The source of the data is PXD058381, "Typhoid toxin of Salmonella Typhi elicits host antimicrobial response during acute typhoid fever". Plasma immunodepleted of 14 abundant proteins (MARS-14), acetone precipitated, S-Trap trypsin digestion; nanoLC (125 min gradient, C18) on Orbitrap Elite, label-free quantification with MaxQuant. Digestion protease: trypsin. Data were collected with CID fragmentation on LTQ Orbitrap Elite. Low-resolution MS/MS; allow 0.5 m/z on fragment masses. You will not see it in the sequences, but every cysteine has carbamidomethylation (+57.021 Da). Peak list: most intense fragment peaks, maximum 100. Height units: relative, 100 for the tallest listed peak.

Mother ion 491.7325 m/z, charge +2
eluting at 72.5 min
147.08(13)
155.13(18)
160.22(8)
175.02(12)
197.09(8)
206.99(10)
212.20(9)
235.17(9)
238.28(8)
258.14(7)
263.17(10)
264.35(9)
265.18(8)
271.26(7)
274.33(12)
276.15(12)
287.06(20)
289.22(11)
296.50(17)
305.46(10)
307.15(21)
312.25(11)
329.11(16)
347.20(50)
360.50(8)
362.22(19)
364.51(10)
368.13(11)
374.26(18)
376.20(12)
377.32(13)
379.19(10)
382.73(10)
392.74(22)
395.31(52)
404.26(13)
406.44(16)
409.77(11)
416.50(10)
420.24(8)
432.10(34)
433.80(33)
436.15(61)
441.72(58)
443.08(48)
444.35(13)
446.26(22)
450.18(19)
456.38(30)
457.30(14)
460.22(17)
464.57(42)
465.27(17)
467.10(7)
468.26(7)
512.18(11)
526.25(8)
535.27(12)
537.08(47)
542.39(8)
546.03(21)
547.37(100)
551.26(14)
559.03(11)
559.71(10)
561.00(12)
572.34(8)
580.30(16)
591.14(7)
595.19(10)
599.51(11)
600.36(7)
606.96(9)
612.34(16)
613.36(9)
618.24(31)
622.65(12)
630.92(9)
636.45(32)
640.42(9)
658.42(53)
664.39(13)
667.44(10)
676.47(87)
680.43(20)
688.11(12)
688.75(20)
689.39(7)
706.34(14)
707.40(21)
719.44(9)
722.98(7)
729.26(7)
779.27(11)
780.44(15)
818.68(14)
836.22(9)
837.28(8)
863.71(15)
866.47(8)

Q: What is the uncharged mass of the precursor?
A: 981.450 Da, found by subtracting 1.00728 from the m/z and multiplying the difference by 2.

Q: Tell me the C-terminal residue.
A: Lysine (K).

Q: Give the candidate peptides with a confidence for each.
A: (+27.99)-FMETVAEK
How sure: 90%
Next best: none found

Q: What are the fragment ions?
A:
147.08,y1
258.14,y2-H2O
274.33,y5^2+
276.15,y2
289.22,b2-H2O
307.15,b2
347.20,y3
436.15,b3
446.26,y4
547.37,y5
636.45,b5
676.47,y6
689.39,b6-H2O
707.40,b6

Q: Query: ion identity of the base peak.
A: It is y5 at m/z 547.37: the last 5 residues (TVAEK), charge 1+.